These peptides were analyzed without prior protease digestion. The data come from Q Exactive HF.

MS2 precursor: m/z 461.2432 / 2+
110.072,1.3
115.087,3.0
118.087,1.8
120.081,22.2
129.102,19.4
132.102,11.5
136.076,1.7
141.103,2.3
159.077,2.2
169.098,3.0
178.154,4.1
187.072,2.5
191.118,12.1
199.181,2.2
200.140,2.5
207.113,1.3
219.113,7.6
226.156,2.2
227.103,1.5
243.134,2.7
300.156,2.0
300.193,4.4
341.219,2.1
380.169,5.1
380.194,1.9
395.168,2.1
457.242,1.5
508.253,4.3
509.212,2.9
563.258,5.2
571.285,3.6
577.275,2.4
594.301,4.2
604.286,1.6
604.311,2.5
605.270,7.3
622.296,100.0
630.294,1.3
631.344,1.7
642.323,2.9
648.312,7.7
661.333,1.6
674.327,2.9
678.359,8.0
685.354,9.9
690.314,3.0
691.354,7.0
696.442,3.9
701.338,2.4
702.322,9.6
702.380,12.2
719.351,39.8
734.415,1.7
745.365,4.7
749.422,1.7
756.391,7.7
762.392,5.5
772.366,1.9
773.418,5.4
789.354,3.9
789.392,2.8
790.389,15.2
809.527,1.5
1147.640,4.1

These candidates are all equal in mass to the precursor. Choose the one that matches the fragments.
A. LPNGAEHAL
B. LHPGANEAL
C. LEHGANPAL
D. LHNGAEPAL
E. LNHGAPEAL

Answer: C
Ion matches (b and y): 3 for A, 3 for B, 9 for C, 5 for D and 3 for E.

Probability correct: 0.99
Peak assignments:
110.072	imm H
132.102	y1
141.103	internal PA-CO
169.098	internal PA
219.113	b4++
243.134	b2
300.193	y3
380.169	internal HGAN
380.194	b3
395.168	internal EHGA
508.253	b5
594.301	a6
604.286	b6-H2O
605.270	b6-NH3
622.296	b6
691.354	a7
701.338	b7-H2O
702.322	b7-NH3
719.351	b7
762.392	a8
790.389	b8